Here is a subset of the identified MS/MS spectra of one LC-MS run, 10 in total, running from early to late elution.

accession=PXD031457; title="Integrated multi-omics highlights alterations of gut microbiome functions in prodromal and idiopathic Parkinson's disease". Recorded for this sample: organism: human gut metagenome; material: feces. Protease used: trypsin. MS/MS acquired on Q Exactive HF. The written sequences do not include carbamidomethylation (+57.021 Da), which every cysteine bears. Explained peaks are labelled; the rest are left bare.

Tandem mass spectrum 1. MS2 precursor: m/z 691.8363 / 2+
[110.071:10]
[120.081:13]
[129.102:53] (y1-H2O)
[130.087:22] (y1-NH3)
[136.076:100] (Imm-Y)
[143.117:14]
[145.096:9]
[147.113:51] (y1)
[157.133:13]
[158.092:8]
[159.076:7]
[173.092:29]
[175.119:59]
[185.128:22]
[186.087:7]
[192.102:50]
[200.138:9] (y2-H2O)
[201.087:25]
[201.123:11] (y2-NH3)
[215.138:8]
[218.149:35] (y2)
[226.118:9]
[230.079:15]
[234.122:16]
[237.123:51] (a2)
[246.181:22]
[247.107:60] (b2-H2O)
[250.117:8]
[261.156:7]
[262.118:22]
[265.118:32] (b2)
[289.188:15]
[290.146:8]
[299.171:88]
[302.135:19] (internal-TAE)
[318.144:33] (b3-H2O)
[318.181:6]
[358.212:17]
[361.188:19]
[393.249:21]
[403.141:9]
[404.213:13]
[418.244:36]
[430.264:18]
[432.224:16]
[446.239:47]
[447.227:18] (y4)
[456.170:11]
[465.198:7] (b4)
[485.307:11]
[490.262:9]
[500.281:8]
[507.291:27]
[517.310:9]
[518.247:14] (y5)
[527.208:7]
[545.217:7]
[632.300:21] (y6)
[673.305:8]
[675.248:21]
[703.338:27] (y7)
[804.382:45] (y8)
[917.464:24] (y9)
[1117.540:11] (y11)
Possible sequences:
* YTAELTANANDAK with an M+1 precursor (very strong)
Observed mass: 1381.658 Da (M+1 peak)
Order not fixed by the main ion series: Y1-T2, A3-E4, N10-D11

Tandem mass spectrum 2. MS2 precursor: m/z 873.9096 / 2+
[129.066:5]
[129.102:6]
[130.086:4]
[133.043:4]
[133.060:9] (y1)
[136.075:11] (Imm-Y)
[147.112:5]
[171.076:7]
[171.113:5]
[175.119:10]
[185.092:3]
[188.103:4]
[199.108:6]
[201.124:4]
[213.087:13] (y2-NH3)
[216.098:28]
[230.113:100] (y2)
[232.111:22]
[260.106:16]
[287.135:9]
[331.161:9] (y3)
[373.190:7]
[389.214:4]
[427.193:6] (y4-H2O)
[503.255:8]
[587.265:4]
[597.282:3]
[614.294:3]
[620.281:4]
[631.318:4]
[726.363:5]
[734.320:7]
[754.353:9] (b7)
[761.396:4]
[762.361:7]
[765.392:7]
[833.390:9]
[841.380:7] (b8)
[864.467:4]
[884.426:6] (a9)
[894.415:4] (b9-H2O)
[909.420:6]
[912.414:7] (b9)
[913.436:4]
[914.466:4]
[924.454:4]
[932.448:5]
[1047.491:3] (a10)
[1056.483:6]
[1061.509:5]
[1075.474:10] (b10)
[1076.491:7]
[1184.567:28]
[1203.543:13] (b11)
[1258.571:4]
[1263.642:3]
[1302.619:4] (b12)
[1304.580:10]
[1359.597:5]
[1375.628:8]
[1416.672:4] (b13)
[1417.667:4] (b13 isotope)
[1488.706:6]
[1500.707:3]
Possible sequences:
* FGDSPIHSAYQVNTPN (very strong)
Observed mass: 1745.805 Da
Order not fixed by the main ion series: F1-H7

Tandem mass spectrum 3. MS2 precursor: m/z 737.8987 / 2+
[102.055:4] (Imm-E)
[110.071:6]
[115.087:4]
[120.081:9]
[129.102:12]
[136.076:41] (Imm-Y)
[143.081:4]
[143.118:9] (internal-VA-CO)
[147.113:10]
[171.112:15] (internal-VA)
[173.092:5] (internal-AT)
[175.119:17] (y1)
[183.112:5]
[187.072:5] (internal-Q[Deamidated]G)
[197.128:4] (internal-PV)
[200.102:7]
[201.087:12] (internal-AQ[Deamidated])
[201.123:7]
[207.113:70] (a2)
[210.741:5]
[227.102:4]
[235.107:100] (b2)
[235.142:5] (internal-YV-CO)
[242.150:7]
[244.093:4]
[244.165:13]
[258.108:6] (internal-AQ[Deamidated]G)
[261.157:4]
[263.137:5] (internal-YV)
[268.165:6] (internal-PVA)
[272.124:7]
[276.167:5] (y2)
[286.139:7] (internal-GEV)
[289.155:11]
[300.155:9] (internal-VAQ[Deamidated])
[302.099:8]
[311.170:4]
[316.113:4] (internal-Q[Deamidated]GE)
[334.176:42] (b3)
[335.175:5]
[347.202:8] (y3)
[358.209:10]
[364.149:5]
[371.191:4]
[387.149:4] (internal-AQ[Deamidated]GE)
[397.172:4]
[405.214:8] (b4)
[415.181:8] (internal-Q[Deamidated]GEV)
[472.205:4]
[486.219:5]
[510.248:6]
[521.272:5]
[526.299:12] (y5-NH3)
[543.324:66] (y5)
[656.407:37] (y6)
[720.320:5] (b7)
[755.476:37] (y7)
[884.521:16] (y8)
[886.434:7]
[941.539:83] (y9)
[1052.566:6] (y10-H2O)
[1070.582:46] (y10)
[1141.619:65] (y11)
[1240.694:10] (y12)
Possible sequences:
* AYVAQ[Deamidated]GEVLPVATR (very strong)
Observed mass: 1473.783 Da
Order not fixed by the main ion series: A1-Y2, P10-V11

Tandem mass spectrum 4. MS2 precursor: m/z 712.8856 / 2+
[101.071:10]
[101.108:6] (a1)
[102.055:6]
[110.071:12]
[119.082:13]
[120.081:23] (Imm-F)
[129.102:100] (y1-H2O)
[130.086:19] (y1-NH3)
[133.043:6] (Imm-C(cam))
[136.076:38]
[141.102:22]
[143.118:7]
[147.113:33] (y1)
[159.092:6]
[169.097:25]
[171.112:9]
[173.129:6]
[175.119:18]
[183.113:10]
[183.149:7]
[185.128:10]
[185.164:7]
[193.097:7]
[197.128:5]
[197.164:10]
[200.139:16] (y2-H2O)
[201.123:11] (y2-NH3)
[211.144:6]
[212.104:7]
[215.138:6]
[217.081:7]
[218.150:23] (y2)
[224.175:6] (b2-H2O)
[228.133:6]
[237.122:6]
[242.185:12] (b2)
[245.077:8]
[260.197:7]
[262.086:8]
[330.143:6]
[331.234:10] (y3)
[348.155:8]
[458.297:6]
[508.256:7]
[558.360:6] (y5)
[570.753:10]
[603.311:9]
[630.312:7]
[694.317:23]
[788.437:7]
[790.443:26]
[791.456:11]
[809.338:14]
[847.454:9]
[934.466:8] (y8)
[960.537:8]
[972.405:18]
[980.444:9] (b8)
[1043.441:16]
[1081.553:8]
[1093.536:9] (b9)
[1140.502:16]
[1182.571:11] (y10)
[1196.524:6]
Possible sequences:
* KLTFTCDNILAK with an M+1 precursor (very strong)
Observed mass: 1423.757 Da (M+1 peak)
Order not fixed by the main ion series: K1-L2, T3-F4, T5-D7

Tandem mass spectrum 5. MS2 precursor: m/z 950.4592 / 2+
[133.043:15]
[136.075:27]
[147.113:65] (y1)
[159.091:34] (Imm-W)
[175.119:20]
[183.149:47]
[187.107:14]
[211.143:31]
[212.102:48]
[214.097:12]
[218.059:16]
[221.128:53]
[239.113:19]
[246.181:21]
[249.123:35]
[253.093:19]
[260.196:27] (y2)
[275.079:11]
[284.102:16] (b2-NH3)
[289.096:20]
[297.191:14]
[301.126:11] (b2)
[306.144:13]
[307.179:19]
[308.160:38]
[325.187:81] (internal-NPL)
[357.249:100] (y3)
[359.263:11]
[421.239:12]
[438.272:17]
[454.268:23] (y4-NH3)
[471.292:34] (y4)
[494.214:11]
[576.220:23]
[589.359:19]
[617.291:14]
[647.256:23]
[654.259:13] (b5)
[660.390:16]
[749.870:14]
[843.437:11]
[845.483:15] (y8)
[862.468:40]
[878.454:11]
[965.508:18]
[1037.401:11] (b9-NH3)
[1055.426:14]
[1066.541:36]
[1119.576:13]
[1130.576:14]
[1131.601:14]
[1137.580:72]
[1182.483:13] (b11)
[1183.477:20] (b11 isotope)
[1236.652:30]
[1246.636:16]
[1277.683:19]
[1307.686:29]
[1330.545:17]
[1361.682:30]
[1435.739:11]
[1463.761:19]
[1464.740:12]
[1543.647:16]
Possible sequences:
* WNTHDDGLDAGFVNPLK with an M+1 precursor (very strong)
Observed mass: 1898.904 Da (M+1 peak)
Order not fixed by the main ion series: W1-N2, T3-D5, D6-D9, A10-G11, F12-V13

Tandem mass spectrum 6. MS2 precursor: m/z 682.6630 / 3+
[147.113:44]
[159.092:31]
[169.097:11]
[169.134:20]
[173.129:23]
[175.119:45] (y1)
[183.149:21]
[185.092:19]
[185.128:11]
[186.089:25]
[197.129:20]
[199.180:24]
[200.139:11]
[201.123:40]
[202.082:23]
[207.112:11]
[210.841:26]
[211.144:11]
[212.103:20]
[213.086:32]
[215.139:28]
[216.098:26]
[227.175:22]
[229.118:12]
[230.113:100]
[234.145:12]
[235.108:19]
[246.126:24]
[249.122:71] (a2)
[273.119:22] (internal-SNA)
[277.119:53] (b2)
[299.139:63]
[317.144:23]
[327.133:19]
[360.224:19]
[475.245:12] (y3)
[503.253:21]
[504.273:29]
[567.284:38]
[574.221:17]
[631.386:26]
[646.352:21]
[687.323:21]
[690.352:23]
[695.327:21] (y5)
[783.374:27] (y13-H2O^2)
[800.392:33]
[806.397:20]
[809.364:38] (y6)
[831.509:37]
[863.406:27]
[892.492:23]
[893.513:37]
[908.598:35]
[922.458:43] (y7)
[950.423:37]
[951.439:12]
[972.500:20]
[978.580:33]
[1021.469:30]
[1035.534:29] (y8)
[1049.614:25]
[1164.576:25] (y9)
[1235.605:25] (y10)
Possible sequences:
* FEVSNAYAEILNGYHYR (strong)
* YTAPNTYAELLNGYHYR (very weak)
Observed mass: 2044.967 Da
Order not fixed by the main ion series: F1-E2, V3-Y7, G13-Y14, H15-Y16

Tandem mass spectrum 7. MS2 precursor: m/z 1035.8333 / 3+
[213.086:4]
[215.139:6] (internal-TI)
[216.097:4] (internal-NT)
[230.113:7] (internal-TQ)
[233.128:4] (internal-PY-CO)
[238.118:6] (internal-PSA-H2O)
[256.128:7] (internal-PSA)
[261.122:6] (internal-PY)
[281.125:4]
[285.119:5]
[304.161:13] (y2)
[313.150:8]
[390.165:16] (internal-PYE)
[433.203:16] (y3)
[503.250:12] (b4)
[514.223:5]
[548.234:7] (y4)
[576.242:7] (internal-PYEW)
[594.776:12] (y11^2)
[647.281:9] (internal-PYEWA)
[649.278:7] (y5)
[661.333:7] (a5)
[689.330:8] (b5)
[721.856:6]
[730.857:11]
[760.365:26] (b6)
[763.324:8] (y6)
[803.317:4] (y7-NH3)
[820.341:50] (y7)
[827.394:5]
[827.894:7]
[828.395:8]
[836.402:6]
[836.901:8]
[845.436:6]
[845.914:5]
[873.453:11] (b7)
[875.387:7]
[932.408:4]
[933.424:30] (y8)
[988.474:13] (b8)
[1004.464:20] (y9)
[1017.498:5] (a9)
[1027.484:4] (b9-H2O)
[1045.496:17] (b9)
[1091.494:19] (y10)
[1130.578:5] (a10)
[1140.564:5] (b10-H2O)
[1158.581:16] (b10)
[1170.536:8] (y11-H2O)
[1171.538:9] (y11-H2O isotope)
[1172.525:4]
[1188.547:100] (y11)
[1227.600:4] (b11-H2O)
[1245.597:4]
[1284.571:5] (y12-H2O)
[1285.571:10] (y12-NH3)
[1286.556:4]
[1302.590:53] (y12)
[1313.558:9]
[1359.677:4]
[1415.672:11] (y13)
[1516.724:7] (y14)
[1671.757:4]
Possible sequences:
* LPYEWALDGISNTQTINPSALGNTDEER with an M+1 precursor (very strong)
Observed mass: 3104.478 Da (M+1 peak)
Order not fixed by the main ion series: L1-E4, S11-Q14, E27-R28

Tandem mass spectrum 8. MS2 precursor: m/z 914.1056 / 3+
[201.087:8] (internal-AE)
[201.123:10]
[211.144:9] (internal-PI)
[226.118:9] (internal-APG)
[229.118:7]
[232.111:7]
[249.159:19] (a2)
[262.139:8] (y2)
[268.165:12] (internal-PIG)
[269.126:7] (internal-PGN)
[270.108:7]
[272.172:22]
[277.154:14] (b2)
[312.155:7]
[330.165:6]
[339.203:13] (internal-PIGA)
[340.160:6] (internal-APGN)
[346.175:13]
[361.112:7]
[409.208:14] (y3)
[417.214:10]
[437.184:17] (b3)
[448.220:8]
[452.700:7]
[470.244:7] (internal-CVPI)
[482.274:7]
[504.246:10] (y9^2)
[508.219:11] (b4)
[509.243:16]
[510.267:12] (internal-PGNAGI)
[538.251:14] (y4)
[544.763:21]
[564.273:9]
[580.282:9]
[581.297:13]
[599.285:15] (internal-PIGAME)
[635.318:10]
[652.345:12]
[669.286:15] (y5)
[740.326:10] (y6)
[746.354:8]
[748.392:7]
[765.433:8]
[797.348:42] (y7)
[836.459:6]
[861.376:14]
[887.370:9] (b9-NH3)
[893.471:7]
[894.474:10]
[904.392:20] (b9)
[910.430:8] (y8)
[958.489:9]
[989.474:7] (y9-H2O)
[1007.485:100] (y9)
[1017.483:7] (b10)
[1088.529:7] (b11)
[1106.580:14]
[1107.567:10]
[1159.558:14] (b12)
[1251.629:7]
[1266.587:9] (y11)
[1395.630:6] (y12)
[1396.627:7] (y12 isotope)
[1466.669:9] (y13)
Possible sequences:
* IYCAPGNAGIAALAECVPIGAMEFDK with an M+2 precursor (very strong)
Observed mass: 2739.295 Da (M+2 peak)
Order not fixed by the main ion series: I1-Y2, P5-G9, C16-V17, D25-K26

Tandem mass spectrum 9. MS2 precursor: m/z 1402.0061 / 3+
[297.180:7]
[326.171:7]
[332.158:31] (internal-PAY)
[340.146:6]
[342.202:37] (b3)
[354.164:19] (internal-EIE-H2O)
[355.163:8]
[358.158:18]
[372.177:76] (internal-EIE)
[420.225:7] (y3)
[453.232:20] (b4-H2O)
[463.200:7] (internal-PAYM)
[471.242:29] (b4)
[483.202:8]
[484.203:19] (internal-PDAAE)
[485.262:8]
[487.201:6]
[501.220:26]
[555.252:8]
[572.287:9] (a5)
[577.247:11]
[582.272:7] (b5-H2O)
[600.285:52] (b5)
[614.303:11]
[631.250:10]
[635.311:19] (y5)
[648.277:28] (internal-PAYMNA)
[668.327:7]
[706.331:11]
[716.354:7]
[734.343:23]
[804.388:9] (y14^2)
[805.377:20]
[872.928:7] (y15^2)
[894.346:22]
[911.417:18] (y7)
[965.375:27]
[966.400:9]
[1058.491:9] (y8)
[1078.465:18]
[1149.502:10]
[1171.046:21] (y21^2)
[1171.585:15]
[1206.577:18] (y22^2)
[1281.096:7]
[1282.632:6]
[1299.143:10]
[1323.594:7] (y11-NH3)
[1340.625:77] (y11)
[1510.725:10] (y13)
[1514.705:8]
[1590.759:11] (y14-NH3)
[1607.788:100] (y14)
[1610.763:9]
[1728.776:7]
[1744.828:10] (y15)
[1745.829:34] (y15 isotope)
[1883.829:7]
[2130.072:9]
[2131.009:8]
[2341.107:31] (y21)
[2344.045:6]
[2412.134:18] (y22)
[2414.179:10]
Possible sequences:
* VEIEELPAYMNAMDAIAPDAAEIHPGIPNAFFETNCIK with an M+2 precursor (strong)
* VEIEELPAYMN[Deamidated]AMDAIAPDAAEIHPGIPNAFFETNCIK with an M+1 precursor (very weak)
Observed mass: 4202.996 Da (M+2 peak)
Order not fixed by the main ion series: V1-I3, L6-I16, P18-I23, G26-I27, P28-A30, F32-E33, T34-N35, C36-K38

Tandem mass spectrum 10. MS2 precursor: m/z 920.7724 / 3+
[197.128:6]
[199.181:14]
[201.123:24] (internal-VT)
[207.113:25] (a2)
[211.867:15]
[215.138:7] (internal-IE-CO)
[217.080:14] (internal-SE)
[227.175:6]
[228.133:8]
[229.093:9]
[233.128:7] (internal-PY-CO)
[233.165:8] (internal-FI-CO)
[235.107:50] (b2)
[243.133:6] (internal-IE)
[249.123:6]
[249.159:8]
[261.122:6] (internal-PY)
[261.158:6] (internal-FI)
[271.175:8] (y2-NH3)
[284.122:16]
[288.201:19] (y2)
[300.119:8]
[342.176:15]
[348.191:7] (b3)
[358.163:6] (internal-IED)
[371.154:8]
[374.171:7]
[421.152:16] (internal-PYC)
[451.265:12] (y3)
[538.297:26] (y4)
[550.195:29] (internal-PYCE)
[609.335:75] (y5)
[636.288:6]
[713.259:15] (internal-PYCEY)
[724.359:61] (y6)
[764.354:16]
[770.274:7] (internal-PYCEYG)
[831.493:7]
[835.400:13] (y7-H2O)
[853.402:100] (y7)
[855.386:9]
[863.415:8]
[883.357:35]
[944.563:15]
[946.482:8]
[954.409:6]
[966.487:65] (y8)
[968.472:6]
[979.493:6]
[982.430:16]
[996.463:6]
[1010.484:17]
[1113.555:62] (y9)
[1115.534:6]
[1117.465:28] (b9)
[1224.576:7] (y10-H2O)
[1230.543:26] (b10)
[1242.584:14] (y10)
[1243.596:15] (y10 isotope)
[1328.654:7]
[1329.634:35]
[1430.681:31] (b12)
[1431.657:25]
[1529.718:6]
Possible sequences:
* YALPYCEYGLVTSEFIEDASYLR with an M+1 precursor (very strong)
Observed mass: 2759.295 Da (M+1 peak)
Order not fixed by the main ion series: Y1-A2, P4-G9, V11-T12, L22-R23